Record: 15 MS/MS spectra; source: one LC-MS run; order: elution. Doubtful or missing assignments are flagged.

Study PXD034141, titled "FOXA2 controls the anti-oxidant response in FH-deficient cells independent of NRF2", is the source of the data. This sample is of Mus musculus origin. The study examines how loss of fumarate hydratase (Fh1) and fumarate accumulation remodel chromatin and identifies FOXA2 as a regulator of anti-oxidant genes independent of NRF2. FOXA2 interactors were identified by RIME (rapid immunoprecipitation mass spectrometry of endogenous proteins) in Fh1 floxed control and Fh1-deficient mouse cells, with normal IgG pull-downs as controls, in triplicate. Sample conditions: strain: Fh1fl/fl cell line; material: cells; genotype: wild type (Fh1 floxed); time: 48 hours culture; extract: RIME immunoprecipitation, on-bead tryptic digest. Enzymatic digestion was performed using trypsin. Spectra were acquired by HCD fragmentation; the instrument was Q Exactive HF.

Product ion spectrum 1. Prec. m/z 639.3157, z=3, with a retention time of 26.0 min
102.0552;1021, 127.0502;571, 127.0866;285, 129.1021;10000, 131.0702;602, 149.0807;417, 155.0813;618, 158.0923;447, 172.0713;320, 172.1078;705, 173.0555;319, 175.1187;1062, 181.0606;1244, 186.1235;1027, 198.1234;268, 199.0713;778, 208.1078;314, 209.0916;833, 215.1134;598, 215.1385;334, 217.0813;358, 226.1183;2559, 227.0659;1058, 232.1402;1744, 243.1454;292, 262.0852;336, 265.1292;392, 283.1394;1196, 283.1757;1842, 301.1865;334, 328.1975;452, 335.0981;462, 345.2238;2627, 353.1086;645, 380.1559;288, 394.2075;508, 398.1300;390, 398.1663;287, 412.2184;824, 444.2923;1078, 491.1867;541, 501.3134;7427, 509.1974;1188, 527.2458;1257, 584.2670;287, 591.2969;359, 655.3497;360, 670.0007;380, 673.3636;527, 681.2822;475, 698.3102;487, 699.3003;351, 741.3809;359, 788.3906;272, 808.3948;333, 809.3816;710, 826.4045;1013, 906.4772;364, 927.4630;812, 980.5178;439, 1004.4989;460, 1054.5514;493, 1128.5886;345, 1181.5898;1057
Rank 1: AAPGLNLGEIM(+15.99)NEMRQR
Confidence: 20%
Lower-ranked matches: NNRWEDILSDDVNVAR 15%; AAPGLNLGEIMNEM(+15.99)RQR 15%
Identified fragments under the best match:
imm(E) 102.0552
y1-NH3 158.0923
y1 175.1187

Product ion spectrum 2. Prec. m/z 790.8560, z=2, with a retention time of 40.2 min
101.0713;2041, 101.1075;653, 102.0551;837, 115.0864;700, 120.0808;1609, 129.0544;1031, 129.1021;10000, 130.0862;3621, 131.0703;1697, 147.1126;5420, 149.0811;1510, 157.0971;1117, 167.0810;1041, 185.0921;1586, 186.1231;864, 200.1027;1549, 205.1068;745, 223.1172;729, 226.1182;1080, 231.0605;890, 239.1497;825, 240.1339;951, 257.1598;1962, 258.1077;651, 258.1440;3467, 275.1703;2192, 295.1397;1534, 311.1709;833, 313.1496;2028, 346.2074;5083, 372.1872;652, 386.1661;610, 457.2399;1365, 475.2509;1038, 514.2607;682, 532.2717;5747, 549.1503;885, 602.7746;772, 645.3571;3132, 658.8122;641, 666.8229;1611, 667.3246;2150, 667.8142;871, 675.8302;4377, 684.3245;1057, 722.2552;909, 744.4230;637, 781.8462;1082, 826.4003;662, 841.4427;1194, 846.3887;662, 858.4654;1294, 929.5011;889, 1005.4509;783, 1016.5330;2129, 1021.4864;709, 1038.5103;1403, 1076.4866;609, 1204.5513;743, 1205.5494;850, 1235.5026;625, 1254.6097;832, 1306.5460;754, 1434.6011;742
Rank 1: unassigned

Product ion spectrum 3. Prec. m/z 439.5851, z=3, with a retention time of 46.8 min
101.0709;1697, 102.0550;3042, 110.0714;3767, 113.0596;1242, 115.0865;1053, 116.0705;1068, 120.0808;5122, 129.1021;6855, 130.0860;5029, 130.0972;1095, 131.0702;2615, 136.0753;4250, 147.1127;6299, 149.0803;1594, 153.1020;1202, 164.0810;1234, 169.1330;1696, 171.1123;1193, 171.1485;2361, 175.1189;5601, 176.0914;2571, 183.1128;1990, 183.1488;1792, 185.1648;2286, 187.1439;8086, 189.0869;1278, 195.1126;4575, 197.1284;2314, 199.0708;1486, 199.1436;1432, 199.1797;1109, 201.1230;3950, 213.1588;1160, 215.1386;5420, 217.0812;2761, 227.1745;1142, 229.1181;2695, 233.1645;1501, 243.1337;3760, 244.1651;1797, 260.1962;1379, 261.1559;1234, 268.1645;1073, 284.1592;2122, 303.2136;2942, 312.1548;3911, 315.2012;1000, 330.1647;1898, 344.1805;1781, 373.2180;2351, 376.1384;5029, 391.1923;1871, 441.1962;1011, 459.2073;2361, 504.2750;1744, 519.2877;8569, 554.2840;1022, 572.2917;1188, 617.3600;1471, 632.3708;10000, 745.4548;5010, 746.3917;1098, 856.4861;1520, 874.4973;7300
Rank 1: TN(+0.98)LEVEKLLEK
Confidence: 40%
Identified fragments:
imm(E) 102.0550
y1-H2O 129.1021
y1-NH3 130.0860
y1 147.1127
a2 189.0869
b2-H2O 199.0708
b2 217.0812
b3-H2O 312.1548
b3 330.1647
b4-H2O 441.1962
b4 459.2073

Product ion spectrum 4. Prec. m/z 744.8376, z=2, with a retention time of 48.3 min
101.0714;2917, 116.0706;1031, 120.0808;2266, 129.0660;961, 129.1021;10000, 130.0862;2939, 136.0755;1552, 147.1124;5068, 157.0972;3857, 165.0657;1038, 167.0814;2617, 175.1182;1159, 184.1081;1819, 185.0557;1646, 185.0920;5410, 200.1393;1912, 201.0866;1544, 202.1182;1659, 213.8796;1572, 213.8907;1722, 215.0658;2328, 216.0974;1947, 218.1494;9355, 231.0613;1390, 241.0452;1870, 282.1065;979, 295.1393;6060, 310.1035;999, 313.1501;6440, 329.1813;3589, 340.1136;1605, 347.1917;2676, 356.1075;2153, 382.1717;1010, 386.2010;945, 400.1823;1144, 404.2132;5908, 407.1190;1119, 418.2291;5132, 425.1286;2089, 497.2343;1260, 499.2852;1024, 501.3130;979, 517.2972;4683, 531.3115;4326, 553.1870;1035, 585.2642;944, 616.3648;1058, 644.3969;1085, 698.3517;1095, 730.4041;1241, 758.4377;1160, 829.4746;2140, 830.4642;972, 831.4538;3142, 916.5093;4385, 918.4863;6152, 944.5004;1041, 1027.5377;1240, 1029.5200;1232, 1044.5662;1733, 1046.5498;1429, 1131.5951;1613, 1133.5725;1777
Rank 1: (+27.99)-DDPSQSTNVLGEAK
Confidence: 80%
Identified fragments:
imm(Q) 101.0714
y1-H2O 129.1021
y1-NH3 130.0862
y1 147.1124
y2-H2O 200.1393
y2 218.1494
a2 231.0613
b2-H2O 241.0452
internal PSQ-H2O 295.1393
internal PSQ 313.1501
y3-H2O 329.1813
y3 347.1917
b3 356.1075
y4-H2O 386.2010
internal PSQS 400.1823
y4 404.2132
b4-H2O 425.1286
y5-H2O 499.2852
y5 517.2972
b5-H2O 553.1870
y6 616.3648
y7 730.4041
y8 831.4538
y9 918.4863
y10-NH3 1029.5200
y10 1046.5498
y11 1133.5725

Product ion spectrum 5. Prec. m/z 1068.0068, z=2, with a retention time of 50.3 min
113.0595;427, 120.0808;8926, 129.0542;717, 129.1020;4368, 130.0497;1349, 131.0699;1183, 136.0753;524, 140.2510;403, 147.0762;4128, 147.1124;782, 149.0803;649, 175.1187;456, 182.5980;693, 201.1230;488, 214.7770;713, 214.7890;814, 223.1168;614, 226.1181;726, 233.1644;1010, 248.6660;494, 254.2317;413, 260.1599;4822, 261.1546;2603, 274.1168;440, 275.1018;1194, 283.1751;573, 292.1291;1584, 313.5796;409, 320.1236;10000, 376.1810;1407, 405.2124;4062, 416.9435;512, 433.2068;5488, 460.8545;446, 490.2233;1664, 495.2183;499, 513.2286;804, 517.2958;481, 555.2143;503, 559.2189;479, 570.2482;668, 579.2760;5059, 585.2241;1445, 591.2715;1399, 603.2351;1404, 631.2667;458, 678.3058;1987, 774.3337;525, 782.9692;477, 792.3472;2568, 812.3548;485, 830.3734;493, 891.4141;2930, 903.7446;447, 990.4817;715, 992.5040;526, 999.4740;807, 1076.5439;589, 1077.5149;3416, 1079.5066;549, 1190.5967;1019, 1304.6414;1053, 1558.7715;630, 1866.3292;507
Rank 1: LSGDGM(+15.99)GPVNISVVNSTGGN(+0.98)GGK with an M+1 precursor
Confidence: 85%
Calculated mass: 2133.0008 Da; Backbone bonds with an ion: 14 of 22; Taxon: Mus musculus; Stretches of unproven order: L1-S2, G3-V9
Identified fragments:
y1-H2O 129.1020
y1 147.1124
b2 201.1230
y3 261.1546
y4 376.1810
y5 433.2068
y6 490.2233
b6-CH4SO 513.2286
b6-H2O 559.2189
b7-CH4SO 570.2482
y7 591.2715
y8 678.3058
y9-H2O 774.3337
y9 792.3472
b9-H2O 812.3548
b9 830.3734
y10 891.4141
y11 990.4817
y12 1077.5149
y13 1190.5967
y14 1304.6414

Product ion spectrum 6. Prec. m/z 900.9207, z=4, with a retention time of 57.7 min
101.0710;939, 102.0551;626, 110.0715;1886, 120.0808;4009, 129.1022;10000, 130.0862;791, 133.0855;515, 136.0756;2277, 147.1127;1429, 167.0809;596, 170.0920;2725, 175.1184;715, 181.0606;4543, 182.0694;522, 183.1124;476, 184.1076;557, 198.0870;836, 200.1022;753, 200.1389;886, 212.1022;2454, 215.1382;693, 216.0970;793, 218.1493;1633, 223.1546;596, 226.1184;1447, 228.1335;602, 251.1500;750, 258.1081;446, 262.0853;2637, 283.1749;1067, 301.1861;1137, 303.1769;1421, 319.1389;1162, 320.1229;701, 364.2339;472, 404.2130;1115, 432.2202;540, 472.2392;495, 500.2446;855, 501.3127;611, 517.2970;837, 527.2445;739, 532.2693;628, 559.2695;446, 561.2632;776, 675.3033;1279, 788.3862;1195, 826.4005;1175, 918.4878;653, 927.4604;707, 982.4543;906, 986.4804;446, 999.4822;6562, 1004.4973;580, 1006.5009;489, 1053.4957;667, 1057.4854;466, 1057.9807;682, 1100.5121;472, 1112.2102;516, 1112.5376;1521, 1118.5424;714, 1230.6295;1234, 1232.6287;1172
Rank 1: ADAQQNKFNKDQQSAFYEILNM(+15.99)PNLNEEQR with an M+1 precursor
Confidence: 25%
Lower-ranked matches: ADAQQNKFNKDQQSAFYEILN(+0.98)M(+15.99)PNLNEEQR 15%; ADAQQN(+0.98)KFNKDQQSAFYEILNM(+15.99)PNLNEEQR 15%; ADAQQNKFN(+0.98)KDQQSAFYEILNM(+15.99)PNLNEEQR 10%
Identified fragments under the best match:
imm(Q) 101.0710
imm(E) 102.0551
imm(F) 120.0808
imm(Y) 136.0756
y1 175.1184
b3 258.1081
y2 303.1769
y3 432.2202
y8 2+ 500.2446
y4 561.2632
y5 675.3033
y6 788.3862
y8-NH3 982.4543
y8 999.4822
b18 2+ 1057.4854
b18 2+ isotope 1057.9807

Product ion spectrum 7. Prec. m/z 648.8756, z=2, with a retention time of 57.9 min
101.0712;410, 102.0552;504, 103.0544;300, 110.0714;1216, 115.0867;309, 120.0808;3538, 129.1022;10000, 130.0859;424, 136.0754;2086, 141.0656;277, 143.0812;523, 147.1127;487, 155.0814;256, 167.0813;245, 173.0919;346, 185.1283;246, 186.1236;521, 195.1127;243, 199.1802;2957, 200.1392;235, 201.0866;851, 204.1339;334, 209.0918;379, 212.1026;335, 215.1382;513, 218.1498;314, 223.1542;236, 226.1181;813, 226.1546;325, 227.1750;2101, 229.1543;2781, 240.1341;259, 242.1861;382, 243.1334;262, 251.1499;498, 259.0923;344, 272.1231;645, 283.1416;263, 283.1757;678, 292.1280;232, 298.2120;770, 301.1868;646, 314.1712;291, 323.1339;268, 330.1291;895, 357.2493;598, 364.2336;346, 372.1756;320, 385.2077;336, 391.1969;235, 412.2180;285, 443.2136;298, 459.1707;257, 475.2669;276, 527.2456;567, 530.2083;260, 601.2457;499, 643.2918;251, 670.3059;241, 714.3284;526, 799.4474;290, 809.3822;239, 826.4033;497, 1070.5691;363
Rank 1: LLAAEAEELKPL
Confidence: 55%
Identified fragments:
imm(E) 102.0552
a2 199.1802
b2 227.1750
y2 229.1543
internal AAE 272.1231
b3 298.2120
internal EAE 330.1291
y3 357.2493
internal EEL 372.1756
internal LAAE 385.2077
internal AEEL 443.2136
internal EAEE 459.1707
y7 799.4474
y10 1070.5691

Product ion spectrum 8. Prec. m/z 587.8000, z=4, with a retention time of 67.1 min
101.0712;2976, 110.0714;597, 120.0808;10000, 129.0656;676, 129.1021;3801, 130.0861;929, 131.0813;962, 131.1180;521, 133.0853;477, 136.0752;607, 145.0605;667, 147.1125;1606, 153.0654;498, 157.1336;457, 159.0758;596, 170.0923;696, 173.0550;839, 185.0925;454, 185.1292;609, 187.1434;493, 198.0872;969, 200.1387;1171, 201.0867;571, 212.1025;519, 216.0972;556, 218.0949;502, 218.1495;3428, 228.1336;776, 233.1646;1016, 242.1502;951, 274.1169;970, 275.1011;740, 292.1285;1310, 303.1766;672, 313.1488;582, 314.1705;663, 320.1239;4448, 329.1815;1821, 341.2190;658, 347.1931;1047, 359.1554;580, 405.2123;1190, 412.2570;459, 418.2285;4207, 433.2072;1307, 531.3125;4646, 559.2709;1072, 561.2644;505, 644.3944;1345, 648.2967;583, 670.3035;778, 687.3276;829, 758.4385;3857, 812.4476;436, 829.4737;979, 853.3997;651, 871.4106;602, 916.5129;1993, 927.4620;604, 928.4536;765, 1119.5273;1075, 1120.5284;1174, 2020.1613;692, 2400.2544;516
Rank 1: N(+0.98)GFIQSLKDDPSQSANLLAEAK with an M+1 precursor
Confidence: 90%
Calculated mass: 2346.1703 Da; Backbone bonds with an ion: 15 of 21; Taxon: Staphylococcus aureus; Stretches of unproven order: N1-G2, L7-D10, P11-Q13
Identified fragments:
imm(Q) 101.0712
imm(F) 120.0808
y1-H2O 129.1021
y1-NH3 130.0861
internal SA-CO 131.0813
a2 145.0605
y1 147.1125
internal LA-CO 157.1336
internal SA 159.0758
b2 173.0550
internal PS 185.0925
internal LA 185.1292
internal QS-H2O 198.0872
y2-H2O 200.1387
internal AE 201.0867
internal QS 216.0972
y2 218.1495
internal NL 228.1336
internal IQ 242.1502
a3 292.1285
internal PSQ 313.1488
internal LAE 314.1705
b3 320.1239
y3-H2O 329.1815
internal NLL 341.2190
y3 347.1931
internal KDD 359.1554
a4 405.2123
internal ANLL 412.2570
y4 418.2285
b4 433.2072
y5 531.3125
b5 561.2644
y6 644.3944
b6 648.2967
y7 758.4385
y8-NH3 812.4476
y8 829.4737
y9 916.5129
b10 1119.5273
b10 isotope 1120.5284

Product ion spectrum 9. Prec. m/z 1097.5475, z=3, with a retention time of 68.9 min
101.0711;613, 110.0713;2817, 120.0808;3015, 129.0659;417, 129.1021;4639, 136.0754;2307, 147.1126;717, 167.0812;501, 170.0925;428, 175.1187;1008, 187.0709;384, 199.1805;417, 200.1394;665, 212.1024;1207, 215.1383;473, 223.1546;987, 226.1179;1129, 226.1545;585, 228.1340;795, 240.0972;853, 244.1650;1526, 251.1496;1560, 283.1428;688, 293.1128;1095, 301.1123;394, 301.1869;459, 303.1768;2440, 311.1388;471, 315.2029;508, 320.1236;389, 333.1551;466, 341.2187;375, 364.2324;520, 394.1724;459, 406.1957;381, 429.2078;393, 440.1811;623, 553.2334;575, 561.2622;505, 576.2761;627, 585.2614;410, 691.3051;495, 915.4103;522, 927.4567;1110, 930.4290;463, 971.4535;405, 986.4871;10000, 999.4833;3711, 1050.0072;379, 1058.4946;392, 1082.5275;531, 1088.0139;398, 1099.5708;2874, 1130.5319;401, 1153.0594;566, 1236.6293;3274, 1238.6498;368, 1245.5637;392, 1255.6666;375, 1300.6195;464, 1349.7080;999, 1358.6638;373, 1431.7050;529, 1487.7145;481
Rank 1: ADNKFN(+0.98)KEQQNAFYEILHLPNLTEEQR
Confidence: 85%
Calculated mass: 3289.6004 Da; Backbone bonds with an ion: 12 of 26; Taxon: Staphylococcus aureus; Stretches of unproven order: A1-D2, K7-I16, P20-T23
Identified fragments:
imm(Q) 101.0711
imm(H) 110.0713
imm(F) 120.0808
imm(Y) 136.0754
y1 175.1187
b2 187.0709
internal NL-CO 200.1394
internal PN 212.1024
internal LT 215.1383
internal LH-CO 223.1546
internal NL 228.1340
internal LH 251.1496
internal FY-CO 283.1428
internal YE 293.1128
b3 301.1123
y2 303.1768
internal FY 311.1388
internal NAF 333.1551
internal ILH 364.2324
internal YEI 406.1957
b4 429.2078
internal FYE 440.1811
y4 561.2622
b5 576.2761
b6 691.3051
b8-H2O 930.4290
b16 2+ 971.4535
y8 986.4871
b9-H2O 1058.4946
b18-NH3 2+ 1088.0139
y9 1099.5708
b19 2+ 1153.0594
y10 1236.6293
y11 1349.7080
y23 2+ 1431.7050

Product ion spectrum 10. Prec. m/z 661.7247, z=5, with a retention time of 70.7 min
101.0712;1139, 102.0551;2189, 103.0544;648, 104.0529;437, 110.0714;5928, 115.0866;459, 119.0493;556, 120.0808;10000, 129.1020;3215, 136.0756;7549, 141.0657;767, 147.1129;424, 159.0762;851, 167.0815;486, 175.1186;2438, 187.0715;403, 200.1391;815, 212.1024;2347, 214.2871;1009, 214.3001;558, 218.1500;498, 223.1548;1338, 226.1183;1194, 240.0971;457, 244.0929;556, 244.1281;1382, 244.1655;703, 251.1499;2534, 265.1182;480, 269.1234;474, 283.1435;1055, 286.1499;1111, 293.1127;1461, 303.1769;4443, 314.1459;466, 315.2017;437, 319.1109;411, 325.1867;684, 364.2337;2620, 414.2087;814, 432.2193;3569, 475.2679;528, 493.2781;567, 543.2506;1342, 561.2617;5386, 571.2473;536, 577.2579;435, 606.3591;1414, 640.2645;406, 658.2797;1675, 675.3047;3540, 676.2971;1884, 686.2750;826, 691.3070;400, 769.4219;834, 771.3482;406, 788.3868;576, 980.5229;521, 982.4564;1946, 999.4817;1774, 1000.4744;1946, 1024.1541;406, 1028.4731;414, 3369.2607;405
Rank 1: ADN(+0.98)KFNKEQQNAFYEILHLPNLNEEQR with an M+1 precursor
Confidence: 30%
Lower-ranked matches: ADN(+0.98)KFNKEQQN(+0.98)AFYEILHLPNLNEEQR 30%; ADN(+0.98)KFNKEQQ(+0.98)NAFYEILHLPNLNEEQR 10%; ADN(+0.98)KFNKEQ(+0.98)QNAFYEILHLPNLNEEQR 10%
Identified fragments under the best match:
imm(Q) 101.0712
imm(E) 102.0551
imm(H) 110.0714
imm(F) 120.0808
imm(Y) 136.0756
a2 159.0762
y1 175.1186
b2 187.0715
internal PN 212.1024
internal LH-CO 223.1548
internal NE 244.0929
internal N(+0.98)K 244.1281
internal LH 251.1499
internal YE-CO 265.1182
y2-NH3 286.1499
internal YE 293.1127
y2 303.1769
internal QNA 314.1459
internal LPN 325.1867
internal ILH 364.2337
y3-H2O 414.2087
y3 432.2193
internal EILH 493.2781
y4-H2O 543.2506
y4 561.2617
b5 577.2579
y5-NH3 658.2797
y5 675.3047
b6 691.3070
y6 788.3868
y8-NH3 982.4564
y8 999.4817

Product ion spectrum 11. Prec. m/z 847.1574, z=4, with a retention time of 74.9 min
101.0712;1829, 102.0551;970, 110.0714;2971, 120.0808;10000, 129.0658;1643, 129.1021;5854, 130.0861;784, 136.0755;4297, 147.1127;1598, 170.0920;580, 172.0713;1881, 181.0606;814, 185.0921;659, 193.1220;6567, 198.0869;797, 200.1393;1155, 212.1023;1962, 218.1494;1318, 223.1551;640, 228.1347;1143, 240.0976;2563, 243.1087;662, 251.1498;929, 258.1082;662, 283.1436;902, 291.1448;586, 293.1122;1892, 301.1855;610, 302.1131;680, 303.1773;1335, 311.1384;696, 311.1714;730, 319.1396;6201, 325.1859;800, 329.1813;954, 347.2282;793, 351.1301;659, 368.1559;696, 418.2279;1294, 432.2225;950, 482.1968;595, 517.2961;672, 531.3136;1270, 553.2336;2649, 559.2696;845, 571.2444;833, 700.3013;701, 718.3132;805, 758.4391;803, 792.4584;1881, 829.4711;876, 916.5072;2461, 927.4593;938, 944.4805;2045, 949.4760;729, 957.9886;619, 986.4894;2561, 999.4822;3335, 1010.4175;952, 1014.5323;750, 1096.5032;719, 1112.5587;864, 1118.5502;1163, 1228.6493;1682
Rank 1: EQQNAFYEILNM(+15.99)PNLNEEQRN(+0.98)GFIQSLK with an M+1 precursor
Confidence: 60%
Lower-ranked matches: EQQNAFYEILN(+0.98)M(+15.99)PNLNEEQRN(+0.98)GFIQSLK 15%; EQQNAFYEILNM(+15.99)PN(+0.98)LNEEQRNGFIQSLK with an M+1 precursor 5%
Taxon: Staphylococcus aureus
Identified fragments under the best match:
imm(Q) 101.0712
a1 102.0551
imm(F) 120.0808
y1-H2O 129.1021
y1-NH3 130.0861
imm(Y) 136.0755
y1 147.1127
b2-H2O 240.0976
b2 258.1082
internal IQS-H2O 311.1714
internal PNL 325.1859
internal IQS 329.1813
y3 347.2282
b3-H2O 368.1559
b4-H2O 482.1968
b5-H2O 553.2336
b5 571.2444
b6-H2O 700.3013
b6 718.3132
y7 792.4584
y16 2+ 944.4805
b8 1010.4175

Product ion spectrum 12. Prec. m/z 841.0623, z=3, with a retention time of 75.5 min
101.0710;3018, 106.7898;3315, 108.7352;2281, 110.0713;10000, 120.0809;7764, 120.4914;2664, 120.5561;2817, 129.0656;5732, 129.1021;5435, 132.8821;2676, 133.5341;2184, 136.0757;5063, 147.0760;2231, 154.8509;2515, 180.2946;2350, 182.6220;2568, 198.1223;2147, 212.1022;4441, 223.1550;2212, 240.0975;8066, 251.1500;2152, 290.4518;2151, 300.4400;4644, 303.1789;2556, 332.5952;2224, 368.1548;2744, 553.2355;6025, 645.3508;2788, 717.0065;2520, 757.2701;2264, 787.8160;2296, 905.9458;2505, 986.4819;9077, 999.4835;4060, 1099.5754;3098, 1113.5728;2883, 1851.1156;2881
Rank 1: QQKYQDSLQSISTKM(+15.99)EAMEMK with an M+1 precursor
Confidence: 25%
Lower-ranked matches: QQKYQDSLQSISTKMEAM(+15.99)EMK with an M+1 precursor 15%; QQKYQDSLQSISTKMEAMEM(+15.99)K with an M+1 precursor 10%
Identified fragments under the best match:
a1 101.0710
y1-H2O 129.1021
imm(Y) 136.0757
b2-NH3 240.0975

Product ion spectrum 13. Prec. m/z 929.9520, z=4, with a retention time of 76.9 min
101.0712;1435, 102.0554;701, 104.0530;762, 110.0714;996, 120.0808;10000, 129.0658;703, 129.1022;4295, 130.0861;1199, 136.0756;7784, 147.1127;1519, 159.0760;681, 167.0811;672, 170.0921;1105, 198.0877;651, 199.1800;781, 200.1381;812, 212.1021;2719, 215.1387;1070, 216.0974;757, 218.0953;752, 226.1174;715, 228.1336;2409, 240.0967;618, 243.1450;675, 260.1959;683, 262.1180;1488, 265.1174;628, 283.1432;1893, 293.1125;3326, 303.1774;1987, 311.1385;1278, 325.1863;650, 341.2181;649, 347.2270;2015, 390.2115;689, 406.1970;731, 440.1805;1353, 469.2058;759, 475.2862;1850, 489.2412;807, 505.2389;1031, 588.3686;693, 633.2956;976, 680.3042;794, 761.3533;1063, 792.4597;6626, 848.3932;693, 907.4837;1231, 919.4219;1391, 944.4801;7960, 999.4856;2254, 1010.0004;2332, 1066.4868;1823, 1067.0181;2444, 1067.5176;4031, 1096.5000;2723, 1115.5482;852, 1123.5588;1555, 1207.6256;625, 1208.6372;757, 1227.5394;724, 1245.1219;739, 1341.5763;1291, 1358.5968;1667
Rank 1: FNKDQQSAFYEILNMPNLNEEQRN(+0.98)GFIQSLK
Confidence: 90%
Calculated mass: 3715.7941 Da; Backbone bonds with an ion: 20 of 30; Taxon: Staphylococcus aureus; Stretches of unproven order: F1-N2, Y10-E11, P16-R23, G25-F26
Identified fragments:
imm(Q) 101.0712
imm(E) 102.0554
imm(M) 104.0530
imm(F) 120.0808
y1-H2O 129.1022
y1-NH3 130.0861
imm(Y) 136.0756
y1 147.1127
internal SA 159.0760
internal QS-H2O 198.0877
internal LN-CO 200.1381
internal PN 212.1021
internal QS 216.0974
internal LN 228.1336
internal NK 243.1450
y2 260.1959
b2 262.1180
internal YE-CO 265.1174
internal FY-CO 283.1432
internal YE 293.1125
internal FY 311.1385
internal PNL 325.1863
internal ILN 341.2181
y3 347.2270
b3 390.2115
internal YEI 406.1970
internal FYE 440.1805
internal SAFY 469.2058
y4 475.2862
b4 505.2389
y5 588.3686
b5 633.2956
b6 761.3533
y7 792.4597
b7 848.3932
y8 907.4837
b8 919.4219
y16 2+ 944.4801
y17 2+ 1010.0004
b9 1066.4868
y18 2+ 1067.0181
y18 2+ isotope 1067.5176
y19 2+ 1123.5588
b11-NH3 1341.5763
b11 1358.5968

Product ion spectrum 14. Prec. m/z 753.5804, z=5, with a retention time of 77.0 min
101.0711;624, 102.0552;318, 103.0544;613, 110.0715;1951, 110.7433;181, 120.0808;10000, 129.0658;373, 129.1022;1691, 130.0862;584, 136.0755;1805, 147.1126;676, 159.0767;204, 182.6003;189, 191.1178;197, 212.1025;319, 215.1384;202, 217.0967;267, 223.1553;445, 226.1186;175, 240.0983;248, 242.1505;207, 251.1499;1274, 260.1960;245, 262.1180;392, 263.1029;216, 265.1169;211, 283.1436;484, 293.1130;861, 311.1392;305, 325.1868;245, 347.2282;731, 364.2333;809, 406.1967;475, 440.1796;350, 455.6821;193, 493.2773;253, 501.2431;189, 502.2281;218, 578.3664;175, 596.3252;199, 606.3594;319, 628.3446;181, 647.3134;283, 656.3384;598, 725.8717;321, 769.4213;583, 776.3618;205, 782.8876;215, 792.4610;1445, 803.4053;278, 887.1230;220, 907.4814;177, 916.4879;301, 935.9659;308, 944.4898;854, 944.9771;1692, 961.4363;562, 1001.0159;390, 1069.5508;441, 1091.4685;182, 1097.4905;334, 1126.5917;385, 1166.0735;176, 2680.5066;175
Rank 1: FNKEQQ(+0.98)NAFYEILHLPNLNEEQRN(+0.98)GFIQSLK
Confidence: 60%
Lower-ranked matches: FNKEQQN(+0.98)AFYEILHLPNLNEEQRN(+0.98)GFIQSLK 20%
Identified fragments under the best match:
imm(Q) 101.0711
imm(E) 102.0552
imm(H) 110.0715
imm(F) 120.0808
y1-H2O 129.1022
y1-NH3 130.0862
imm(Y) 136.0755
y1 147.1126
internal PN 212.1025
internal LH-CO 223.1553
internal IQ 242.1505
internal LH 251.1499
y2 260.1960
b2 262.1180
internal YE-CO 265.1169
internal FY-CO 283.1436
internal YE 293.1130
internal FY 311.1392
internal LPN 325.1868
y3 347.2282
internal ILH 364.2333
internal YEI 406.1967
internal FYE 440.1796
internal EILH 493.2773
b4-H2O 501.2431
b4-NH3 502.2281
y10 2+ 596.3252
b5 647.3134
b6 776.3618
y7 792.4610
y8 907.4814
y16-NH3 2+ 935.9659
b8 961.4363
y17 2+ 1001.0159
y18 2+ 1069.5508
b9-NH3 1091.4685

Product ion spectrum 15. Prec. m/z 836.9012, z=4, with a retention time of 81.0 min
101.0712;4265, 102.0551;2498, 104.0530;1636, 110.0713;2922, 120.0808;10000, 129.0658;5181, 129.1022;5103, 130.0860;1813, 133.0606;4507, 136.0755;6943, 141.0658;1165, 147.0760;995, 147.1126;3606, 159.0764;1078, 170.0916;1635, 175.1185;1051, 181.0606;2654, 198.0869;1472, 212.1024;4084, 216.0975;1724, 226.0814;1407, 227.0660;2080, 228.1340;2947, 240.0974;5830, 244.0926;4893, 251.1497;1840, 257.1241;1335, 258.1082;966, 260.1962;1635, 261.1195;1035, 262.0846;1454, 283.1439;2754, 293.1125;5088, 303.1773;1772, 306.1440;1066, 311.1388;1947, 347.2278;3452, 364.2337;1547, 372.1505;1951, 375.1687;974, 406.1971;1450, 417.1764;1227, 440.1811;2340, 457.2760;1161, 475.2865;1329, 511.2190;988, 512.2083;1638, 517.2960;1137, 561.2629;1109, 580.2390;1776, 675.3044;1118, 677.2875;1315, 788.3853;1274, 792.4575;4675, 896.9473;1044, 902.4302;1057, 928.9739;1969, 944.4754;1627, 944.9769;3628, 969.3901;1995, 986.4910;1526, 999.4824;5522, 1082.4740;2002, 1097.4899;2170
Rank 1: DQQSAFYEILNM(+15.99)PNLNEEQRN(+0.98)GFIQSLK with an M+1 precursor
Confidence: 45%
Lower-ranked matches: DQQSAFYEILNM(+15.99)PN(+0.98)LNEEQRN(+0.98)GFIQSLK 15%; DQQSAFYEILNM(+15.99)PNLN(+0.98)EEQRN(+0.98)GFIQSLK 10%; DQQSAFYEILNM(+15.99)PNLNEEQ(+0.98)RN(+0.98)GFIQSLK 5%
Identified fragments under the best match:
imm(Q) 101.0712
imm(E) 102.0551
imm(M) 104.0530
imm(F) 120.0808
y1-H2O 129.1022
y1-NH3 130.0860
imm(Y) 136.0755
y1 147.1126
a2 216.0975
b2-H2O 226.0814
b2-NH3 227.0660
b2 244.0926
y2 260.1962
internal SAF 306.1440
y3 347.2278
b3 372.1505
internal LNM(+15.99) 375.1687
internal YEI 406.1971
internal FYE 440.1811
y4-H2O 457.2760
y4 475.2865
internal AFYE 511.2190
b5-H2O 512.2083
b6 677.2875
y7 792.4575
y16 2+ 944.4754
y16 2+ isotope 944.9769
b8 969.3901
b9 1082.4740